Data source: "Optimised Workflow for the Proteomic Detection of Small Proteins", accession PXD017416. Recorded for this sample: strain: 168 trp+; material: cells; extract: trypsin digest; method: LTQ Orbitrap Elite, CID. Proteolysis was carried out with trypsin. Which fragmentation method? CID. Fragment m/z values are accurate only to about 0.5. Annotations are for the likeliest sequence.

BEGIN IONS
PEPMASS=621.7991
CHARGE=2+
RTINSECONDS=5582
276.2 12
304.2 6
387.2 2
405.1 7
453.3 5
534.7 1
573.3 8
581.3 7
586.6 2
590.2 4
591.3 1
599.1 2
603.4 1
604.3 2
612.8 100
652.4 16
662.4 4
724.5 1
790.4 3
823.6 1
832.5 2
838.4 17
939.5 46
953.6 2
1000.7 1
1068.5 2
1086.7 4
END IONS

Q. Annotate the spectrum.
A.
y(3): 453.3
y(4): 581.3
y(5): 652.4
y(6): 838.4
y(7): 939.5
y(8): 1086.7
b(2): 304.2
b(3): 405.1
b(4): 591.3
b(5): 662.4
b(6): 790.4
b(7): 953.6
b(4)-H2O: 573.3
a(2): 276.2
precursor-H2O^2+: 612.8

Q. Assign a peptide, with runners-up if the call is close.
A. [Carbamidomethyl]-VFTWAQYDR
How sure: 0.85

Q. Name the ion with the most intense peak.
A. m/z 612.8 is precursor-H2O^2+: the whole peptide after loss of water.